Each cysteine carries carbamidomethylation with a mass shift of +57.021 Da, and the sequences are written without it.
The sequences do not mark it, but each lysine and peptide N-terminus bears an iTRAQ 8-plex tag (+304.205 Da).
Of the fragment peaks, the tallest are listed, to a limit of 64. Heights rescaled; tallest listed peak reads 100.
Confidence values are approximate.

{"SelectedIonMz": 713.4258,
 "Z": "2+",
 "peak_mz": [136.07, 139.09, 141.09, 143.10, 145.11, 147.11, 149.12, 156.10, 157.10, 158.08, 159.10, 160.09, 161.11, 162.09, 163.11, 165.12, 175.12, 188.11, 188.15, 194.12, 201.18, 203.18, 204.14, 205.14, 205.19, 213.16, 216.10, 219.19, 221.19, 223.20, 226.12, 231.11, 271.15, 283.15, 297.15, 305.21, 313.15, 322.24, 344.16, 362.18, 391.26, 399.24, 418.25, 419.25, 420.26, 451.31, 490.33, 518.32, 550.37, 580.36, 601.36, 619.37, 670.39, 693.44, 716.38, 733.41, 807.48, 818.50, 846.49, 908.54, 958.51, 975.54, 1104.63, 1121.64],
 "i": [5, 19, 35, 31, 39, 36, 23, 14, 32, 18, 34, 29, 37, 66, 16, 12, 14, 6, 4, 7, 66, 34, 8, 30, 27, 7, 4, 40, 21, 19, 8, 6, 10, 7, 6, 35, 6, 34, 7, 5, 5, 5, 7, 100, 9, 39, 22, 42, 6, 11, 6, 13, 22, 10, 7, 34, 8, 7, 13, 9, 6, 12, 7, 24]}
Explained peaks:
y1 +K: 451.31
y2 +E: 580.36
y3 +L: 693.44
y4 +N: 807.48
y5 +T: 908.54
b1 +N: 419.25
b2 +V: 518.32
b3 +T: 619.37
b4 +N: 733.41
b5 +L: 846.49
b6 +E: 975.54
b3-H2O: 601.36
b4-NH3: 716.38
b6-NH3: 958.51
a1: 391.26
a2: 490.33
a5: 818.50
cleaved tag: 305.21
First choice: NVTNLEK
Chance of being right: 99%
Close rivals: none
Formula: C48[13C]14H108N16[15N]2O19
Precursor mass error: -5.5 ppm
Explained intensity: 30%
Bond coverage: 6 of 6
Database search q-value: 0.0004
From protein: Small ribosomal subunit protein uS10 domain-containing protein (PTTT1_LOCUS33164, A0A8J9X5R5)
Protein positions: 30-36

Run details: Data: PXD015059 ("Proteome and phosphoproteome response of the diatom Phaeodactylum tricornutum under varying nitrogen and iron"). Sample from Phaeodactylum tricornutum. Sample conditions: material: cells. Protein cleavage by trypsin. Data acquired on LTQ Orbitrap Velos.